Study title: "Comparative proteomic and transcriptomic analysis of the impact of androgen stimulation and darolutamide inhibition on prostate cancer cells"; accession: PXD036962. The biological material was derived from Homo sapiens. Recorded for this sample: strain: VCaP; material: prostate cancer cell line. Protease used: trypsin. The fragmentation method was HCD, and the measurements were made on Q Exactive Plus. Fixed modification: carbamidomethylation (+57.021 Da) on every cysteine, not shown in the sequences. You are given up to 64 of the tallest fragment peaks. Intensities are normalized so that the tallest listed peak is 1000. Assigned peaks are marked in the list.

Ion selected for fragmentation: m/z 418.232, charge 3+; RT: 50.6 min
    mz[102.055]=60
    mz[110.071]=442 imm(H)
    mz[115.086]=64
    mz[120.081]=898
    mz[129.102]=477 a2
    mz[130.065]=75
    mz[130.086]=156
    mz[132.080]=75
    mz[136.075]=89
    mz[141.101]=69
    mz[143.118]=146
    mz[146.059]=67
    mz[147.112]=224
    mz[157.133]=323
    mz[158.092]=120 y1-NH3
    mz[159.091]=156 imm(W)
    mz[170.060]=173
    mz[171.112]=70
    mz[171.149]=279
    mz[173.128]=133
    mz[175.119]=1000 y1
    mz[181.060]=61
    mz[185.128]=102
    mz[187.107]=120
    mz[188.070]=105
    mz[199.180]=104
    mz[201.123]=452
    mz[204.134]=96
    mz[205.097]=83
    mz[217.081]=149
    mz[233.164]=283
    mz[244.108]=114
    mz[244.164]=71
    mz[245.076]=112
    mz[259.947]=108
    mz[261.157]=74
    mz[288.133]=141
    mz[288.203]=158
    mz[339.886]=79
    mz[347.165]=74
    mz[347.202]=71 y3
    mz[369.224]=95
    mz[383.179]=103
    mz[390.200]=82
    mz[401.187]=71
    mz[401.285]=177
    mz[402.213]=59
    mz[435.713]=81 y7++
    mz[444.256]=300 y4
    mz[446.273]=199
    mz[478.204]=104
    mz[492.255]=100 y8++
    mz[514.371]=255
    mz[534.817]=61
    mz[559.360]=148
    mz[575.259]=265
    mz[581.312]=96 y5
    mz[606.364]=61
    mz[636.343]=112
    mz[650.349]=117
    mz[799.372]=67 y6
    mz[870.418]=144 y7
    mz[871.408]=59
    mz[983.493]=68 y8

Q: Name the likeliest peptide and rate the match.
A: VGIIAW[Dioxidation]HPTAR
ID confidence: strong, 90%
Alternative assignments: none